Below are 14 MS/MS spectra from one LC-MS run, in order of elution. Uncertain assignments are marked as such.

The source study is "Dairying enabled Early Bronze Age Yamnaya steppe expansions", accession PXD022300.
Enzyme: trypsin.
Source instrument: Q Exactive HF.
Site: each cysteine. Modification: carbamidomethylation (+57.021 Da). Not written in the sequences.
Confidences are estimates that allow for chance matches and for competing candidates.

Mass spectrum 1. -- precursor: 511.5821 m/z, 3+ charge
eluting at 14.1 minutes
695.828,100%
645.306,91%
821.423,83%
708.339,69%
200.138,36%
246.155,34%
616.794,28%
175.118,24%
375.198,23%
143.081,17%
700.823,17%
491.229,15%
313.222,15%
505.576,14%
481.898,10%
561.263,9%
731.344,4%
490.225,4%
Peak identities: b2 = 143.081, y1 = 175.118, y2 = 246.155, y3 = 375.198, y4 = 490.225, precursor-H2O(3+) = 505.576, y5 = 561.263, y11(2+) = 616.794, y12(2+) = 645.306, y13(2+) = 695.828, y14(2+) = 731.344
Match: AATGGTREEVADEAR
Match probability: 0.99
Precursor neutral mass: 1531.724 Da

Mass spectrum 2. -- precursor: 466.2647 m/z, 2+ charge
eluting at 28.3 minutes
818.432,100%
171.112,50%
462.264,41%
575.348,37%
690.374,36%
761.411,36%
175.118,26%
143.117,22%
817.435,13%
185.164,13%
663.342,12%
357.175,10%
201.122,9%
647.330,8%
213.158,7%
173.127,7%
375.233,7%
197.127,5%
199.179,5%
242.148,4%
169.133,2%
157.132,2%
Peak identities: a2 = 143.117, b2 = 171.112, LS-CO internal = 173.127, y1 = 175.118, LS internal = 201.122, b3 = 242.148, b4 = 357.175, y3 = 375.233, y4 = 462.264, y5 = 575.348, y6 = 690.374, y7 = 761.411, y8 = 818.432
Match: LGADLSTVR
Match probability: 0.99
Precursor neutral mass: 930.515 Da

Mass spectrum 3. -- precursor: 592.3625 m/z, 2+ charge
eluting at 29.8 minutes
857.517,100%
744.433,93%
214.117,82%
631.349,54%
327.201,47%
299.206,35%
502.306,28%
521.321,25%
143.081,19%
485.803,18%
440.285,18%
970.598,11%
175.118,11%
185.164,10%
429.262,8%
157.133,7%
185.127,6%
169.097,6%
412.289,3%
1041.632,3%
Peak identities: b2 = 143.081, AI-CO internal = 157.133, AI internal = 185.127, b3 = 214.117, a4 = 299.206, b4 = 327.201, a5 = 412.289, y7(2+) = 429.262, b5 = 440.285, y8(2+) = 485.803, y4 = 502.306, y9(2+) = 521.321, y5 = 631.349, y6 = 744.433, y7 = 857.517, y8 = 970.598, y9 = 1041.632
Match: AAAILLEAQRK
Match probability: 0.99
Precursor neutral mass: 1182.710 Da

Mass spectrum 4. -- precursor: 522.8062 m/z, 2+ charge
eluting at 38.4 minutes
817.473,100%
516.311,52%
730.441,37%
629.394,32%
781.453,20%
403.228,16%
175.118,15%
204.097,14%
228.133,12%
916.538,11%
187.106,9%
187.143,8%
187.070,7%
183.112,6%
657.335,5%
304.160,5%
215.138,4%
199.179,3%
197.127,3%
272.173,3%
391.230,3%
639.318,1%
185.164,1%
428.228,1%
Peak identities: y1 = 175.118, VS internal = 187.106, TI-CO internal = 187.143, TI-H2O internal = 197.127, TI internal = 215.138, b3 = 228.133, y2 = 304.160, y3 = 403.228, y4 = 516.311, y5 = 629.394, y6 = 730.441, y7 = 817.473, y8 = 916.538
Match: GAVSTILVER
Match probability: 0.99
Precursor neutral mass: 1043.598 Da

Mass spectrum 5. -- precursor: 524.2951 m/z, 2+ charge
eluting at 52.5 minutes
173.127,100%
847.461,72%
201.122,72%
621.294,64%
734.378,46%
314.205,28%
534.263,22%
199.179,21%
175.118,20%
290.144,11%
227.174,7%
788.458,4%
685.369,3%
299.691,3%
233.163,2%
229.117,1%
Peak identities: a2 = 173.127, y1 = 175.118, LI-CO internal = 199.179, b2 = 201.122, LI internal = 227.174, y2 = 290.144, b3 = 314.205, y4 = 534.263, y5 = 621.294, y6 = 734.378, y7 = 847.461
Match: TVLISPFDR
Match probability: 0.99
Precursor neutral mass: 1046.576 Da

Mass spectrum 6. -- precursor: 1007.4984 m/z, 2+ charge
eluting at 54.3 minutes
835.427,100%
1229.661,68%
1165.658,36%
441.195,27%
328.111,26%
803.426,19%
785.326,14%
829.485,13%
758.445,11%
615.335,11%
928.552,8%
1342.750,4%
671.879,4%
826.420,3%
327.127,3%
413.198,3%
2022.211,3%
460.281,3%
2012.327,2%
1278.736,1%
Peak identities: b3-H2O = 327.127, b3-NH3 = 328.111, PDDL internal = 441.195, y4 = 460.281, y13(2+) = 615.335, y14(2+) = 671.879, y8 = 758.445, b7 = 785.326, y17-CH4SO(2+) = 803.426, y17-H2O(2+) = 826.420, y9 = 829.485, y17(2+) = 835.427, y10 = 928.552, y13-CH4SO = 1165.658, y13 = 1229.661, y14 = 1342.750
Match: ETNPDDLPGM(ox)VAAAGVLTAR
Match probability: 0.90
Precursor neutral mass: 2012.982 Da

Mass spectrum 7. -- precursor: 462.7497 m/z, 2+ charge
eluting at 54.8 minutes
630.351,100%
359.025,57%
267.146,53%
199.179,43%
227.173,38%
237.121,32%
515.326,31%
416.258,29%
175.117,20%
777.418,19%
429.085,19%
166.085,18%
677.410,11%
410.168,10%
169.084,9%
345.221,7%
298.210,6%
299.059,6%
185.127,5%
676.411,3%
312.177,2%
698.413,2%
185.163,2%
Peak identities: y1 = 175.117, a2 = 267.146, y3 = 345.221, b3 = 410.168, y4 = 416.258, y5 = 515.326, y6 = 630.351, y7 = 777.418
Match: FFDVAGLR
Match probability: 0.99
Precursor neutral mass: 923.485 Da

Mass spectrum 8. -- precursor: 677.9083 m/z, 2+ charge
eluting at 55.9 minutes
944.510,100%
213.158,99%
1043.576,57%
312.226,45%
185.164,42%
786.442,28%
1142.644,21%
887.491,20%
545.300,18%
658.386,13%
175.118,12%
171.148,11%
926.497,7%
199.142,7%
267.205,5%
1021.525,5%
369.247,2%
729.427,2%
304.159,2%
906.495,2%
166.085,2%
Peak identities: VV-CO internal = 171.148, y1 = 175.118, a2 = 185.164, VV internal = 199.142, b2 = 213.158, b3 = 312.226, LVVG internal = 369.247, y5 = 545.300, y6 = 658.386, y7 = 729.427, y8 = 786.442, y9 = 887.491, y10-H2O = 926.497, y10 = 944.510, y11 = 1043.576, y12 = 1142.644
Match: VLVVGTGAIGEAIR
Match probability: 0.99
Precursor neutral mass: 1353.802 Da

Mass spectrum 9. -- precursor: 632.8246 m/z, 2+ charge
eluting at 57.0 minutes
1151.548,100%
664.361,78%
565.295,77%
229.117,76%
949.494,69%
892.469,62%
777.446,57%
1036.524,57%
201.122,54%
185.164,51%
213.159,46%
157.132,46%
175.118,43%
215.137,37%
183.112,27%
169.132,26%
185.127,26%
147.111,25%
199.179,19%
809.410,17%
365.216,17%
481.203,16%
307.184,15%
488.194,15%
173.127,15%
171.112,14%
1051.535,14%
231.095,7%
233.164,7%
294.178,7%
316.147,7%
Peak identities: y1 = 147.111, VA internal = 171.112, LV-CO internal = 185.164, a2 = 201.122, LV internal = 213.159, b2 = 229.117, y2 = 294.178, b3 = 316.147, y3 = 365.216, b5 = 488.194, y5 = 565.295, y6 = 664.361, y7 = 777.446, y8 = 892.469, y9 = 949.494, y10 = 1036.524, y11 = 1151.548
Match: LDSGDLVAEAFK
Match probability: 0.99
Precursor neutral mass: 1263.635 Da

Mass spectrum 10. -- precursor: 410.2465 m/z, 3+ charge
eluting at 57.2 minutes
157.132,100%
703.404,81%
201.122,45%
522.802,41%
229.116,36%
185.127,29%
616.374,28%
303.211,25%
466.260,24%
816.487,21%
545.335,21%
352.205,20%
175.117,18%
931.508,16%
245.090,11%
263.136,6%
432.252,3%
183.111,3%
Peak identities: a2 = 157.132, y1 = 175.117, LS-H2O internal = 183.111, b2 = 185.127, LS internal = 201.122, LD internal = 229.116, y2 = 303.211, y6(2+) = 352.205, y3 = 432.252, y8(2+) = 466.260, y9(2+) = 522.802, y4 = 545.335, y5 = 616.374, y6 = 703.404, y7 = 816.487, y8 = 931.508
Match: ALLDLSALEKR
Match probability: 0.99
Precursor neutral mass: 1227.718 Da

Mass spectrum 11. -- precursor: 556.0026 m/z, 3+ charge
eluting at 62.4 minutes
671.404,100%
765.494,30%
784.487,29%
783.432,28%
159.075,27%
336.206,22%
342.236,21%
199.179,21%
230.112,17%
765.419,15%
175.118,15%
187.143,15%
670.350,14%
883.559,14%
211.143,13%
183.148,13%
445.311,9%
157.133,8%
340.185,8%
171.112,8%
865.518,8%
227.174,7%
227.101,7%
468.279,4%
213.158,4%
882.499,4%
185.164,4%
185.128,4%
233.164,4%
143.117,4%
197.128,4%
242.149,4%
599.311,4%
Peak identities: AV-CO internal = 143.117, AL-CO internal = 157.133, b2 = 159.075, AV internal = 171.112, IP-CO internal = 183.148, AL internal = 185.128, LV-CO internal = 185.164, IP internal = 211.143, LV internal = 213.158, PE internal = 227.101, b3 = 230.112, AVA internal = 242.149, y6(2+) = 336.206, IPE internal = 340.185, y4 = 445.311, PELK internal = 468.279, b7 = 599.311, b8 = 670.350, y6 = 671.404, b9-H2O = 765.419, b9 = 783.432, y7 = 784.487, b10 = 882.499, y8 = 883.559
Match: TGAAQAVALVIPELKGK
Match probability: 0.50
Close rivals: TGAAQAVALVLPELKGK (prob. 0.50)
Mass alone cannot separate the I and L versions.
Precursor neutral mass: 1664.986 Da

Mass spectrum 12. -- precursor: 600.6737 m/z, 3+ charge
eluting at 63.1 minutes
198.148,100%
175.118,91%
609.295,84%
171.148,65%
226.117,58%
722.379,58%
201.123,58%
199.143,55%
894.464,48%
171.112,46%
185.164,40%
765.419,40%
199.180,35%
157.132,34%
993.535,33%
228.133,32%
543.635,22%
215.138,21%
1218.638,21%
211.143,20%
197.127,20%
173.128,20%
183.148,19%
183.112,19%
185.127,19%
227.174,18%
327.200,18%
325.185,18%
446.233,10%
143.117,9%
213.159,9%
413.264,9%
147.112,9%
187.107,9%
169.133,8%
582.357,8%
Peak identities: VA-CO internal = 143.117, AI-CO internal = 157.132, VP-CO internal = 169.133, VA internal = 171.112, a2 = 171.148, VT-CO internal = 173.128, y1 = 175.118, VT-H2O internal = 183.112, AI internal = 185.127, VP internal = 197.127, b2 = 199.143, VT internal = 201.123, PQ internal = 226.117, QV internal = 228.133, VPQ internal = 325.185, b4 = 327.200, y4 = 446.233, b7 = 582.357, y5 = 609.295, y6 = 722.379, y8 = 894.464, y9 = 993.535, y11 = 1218.638
Match: VVAGVGVPQVTAIYEAAR
Match probability: 0.99
Precursor neutral mass: 1798.999 Da

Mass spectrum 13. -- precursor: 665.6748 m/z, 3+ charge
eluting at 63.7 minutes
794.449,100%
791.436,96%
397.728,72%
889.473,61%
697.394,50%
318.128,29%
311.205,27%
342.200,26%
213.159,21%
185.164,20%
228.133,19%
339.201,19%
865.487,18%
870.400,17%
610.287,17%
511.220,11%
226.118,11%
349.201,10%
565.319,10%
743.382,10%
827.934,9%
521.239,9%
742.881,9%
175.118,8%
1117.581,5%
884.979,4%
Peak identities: y1 = 175.118, y7(2+) = 349.201, y8(2+) = 397.728, b4 = 511.220, PYLM(ox) internal = 521.239, b5 = 610.287, y7 = 697.394, y8 = 794.449, y9 = 865.487, b7 = 870.400
Match: TM(ox)YVVPYLM(ox)APPGSPLAR
Match probability: 0.90
Precursor neutral mass: 1994.003 Da

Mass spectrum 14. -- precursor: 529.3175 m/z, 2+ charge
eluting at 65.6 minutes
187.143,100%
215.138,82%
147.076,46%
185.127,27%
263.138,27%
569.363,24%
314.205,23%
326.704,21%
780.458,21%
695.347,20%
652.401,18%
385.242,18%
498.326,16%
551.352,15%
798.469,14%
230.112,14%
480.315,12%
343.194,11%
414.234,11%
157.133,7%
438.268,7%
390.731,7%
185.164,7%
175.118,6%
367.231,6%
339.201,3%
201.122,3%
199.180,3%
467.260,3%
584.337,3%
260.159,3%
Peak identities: y2 = 147.076, AL-CO internal = 157.133, AL internal = 185.127, a2 = 187.143, b2 = 215.138, TQ internal = 230.112, y3 = 260.159, b3 = 314.205, TQL internal = 343.194, b4-H2O = 367.231, b4 = 385.242, LATQ internal = 414.234, b5-H2O = 480.315, b5 = 498.326, b6-H2O = 551.352, b6 = 569.363, b7-H2O = 652.401, b8-H2O = 780.458, b8 = 798.469
Match: TLVALATQLAG
Match probability: 0.99
Precursor neutral mass: 1056.620 Da